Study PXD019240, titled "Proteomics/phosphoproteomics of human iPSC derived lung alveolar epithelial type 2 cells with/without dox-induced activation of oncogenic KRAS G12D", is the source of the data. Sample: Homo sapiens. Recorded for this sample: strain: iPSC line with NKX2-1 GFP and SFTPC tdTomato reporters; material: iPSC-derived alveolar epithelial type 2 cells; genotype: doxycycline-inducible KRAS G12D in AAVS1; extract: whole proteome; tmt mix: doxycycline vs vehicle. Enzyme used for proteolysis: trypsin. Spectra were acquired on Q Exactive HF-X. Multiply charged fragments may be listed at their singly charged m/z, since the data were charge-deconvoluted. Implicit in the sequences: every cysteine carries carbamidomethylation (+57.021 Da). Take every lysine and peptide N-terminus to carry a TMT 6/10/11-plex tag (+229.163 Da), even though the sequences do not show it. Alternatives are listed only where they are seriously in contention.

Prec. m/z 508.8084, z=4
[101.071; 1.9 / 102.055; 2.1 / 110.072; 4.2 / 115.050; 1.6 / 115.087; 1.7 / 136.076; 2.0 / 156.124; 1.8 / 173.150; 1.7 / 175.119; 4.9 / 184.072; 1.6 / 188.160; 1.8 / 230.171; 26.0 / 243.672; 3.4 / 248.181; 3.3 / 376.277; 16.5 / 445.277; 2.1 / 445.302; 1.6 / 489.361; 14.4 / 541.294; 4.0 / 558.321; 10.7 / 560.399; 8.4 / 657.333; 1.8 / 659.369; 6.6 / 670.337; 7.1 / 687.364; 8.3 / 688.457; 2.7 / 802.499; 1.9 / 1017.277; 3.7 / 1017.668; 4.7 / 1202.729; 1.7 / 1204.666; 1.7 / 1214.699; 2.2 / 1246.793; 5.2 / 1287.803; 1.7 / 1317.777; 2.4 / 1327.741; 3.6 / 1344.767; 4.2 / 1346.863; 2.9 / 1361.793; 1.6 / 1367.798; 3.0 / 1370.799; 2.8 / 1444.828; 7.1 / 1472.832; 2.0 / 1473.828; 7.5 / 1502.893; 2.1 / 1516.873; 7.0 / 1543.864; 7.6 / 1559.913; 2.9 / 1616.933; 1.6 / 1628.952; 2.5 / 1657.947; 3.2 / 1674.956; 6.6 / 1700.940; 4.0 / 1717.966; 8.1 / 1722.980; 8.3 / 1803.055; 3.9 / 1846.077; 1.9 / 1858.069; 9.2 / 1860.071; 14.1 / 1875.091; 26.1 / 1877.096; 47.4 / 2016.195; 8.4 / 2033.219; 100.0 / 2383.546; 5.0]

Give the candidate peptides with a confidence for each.
GRDEVSKNQALK (almost certain, 99%)

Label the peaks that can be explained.
376.277 = y1 | 489.361 = y2 | 560.399 = y3 | 688.457 = y4 | 802.499 = y5 | 1246.793 = y7 | 558.321 = b3 | 687.364 = b4 | 1344.767 = b8 | 1472.832 = b9 | 1543.864 = b10 | 541.294 = b3-NH3 | 670.337 = b4-NH3 | 1327.741 = b8-NH3 | 659.369 = a4 | 1444.828 = a9 | 101.071 = immonium Q | 102.055 = immonium E | 230.171 = tag ion

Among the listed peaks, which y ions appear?
y1, y2, y3, y4, y5 and y7.

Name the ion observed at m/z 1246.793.
m/z 1246.793 corresponds to y7, i.e. the last 7 residues (SKNQALK), charge 1+.

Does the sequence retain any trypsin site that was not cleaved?
missed=2; after R2 and K7.